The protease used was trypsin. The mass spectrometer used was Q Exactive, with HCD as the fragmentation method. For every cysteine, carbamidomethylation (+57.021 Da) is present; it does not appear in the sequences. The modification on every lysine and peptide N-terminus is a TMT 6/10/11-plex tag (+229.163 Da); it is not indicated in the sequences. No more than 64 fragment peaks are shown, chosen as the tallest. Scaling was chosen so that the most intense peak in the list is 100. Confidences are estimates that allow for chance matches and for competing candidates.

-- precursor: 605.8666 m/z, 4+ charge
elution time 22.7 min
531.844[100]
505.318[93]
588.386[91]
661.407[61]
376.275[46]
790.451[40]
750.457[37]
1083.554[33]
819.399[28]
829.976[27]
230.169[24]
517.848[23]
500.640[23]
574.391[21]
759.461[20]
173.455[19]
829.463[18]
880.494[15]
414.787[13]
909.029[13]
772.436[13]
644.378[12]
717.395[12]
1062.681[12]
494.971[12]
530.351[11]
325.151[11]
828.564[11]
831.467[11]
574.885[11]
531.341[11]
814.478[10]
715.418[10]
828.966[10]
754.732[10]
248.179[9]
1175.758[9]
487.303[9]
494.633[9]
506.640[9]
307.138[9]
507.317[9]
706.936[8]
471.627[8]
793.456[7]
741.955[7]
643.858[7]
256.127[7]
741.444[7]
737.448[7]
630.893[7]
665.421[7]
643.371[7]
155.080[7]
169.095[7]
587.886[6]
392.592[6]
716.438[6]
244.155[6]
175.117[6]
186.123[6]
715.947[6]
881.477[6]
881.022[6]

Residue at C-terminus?
K, that is, lysine.

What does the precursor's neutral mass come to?
The expression (m/z − 1.00728) × 4 evaluates to 2419.437 Da.

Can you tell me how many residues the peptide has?
The peptide is 16 residues long.

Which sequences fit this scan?
QKLPHLPGTSIEGVEK
Probability correct: 99%
Lower-ranked matches: none found

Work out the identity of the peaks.
m/z 155.080: int. PG
m/z 230.169: tag ion
m/z 244.155: y2-H2O++
m/z 256.127: int. PGT
m/z 376.275: y1
m/z 392.592: b6+++
m/z 414.787: b3++
m/z 487.303: y2-H2O
m/z 505.318: y2
m/z 506.640: b10+++
m/z 531.844: b5++
m/z 588.386: b6++
m/z 644.378: y4-NH3
m/z 661.407: y4
m/z 665.421: b8++
m/z 706.936: b9-H2O++
m/z 715.947: b9++
m/z 750.457: b10-H2O++
m/z 759.461: b10++
m/z 772.436: y5-H2O
m/z 790.451: y5
m/z 828.564: b3
m/z 909.029: b13++
m/z 1062.681: b5
m/z 1175.758: b6

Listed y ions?
y1, y2, y4 and y5.

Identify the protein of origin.
Transketolase-1, chloroplastic (TKL-1, Q8RWV0), residues 599 to 614 (not unique: other genes encoding it, 1).

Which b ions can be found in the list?
b3, b5, b6, b8, b9, b10 and b13.

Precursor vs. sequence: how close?
Calculated m/z: 605.8675; error: -1.4 ppm.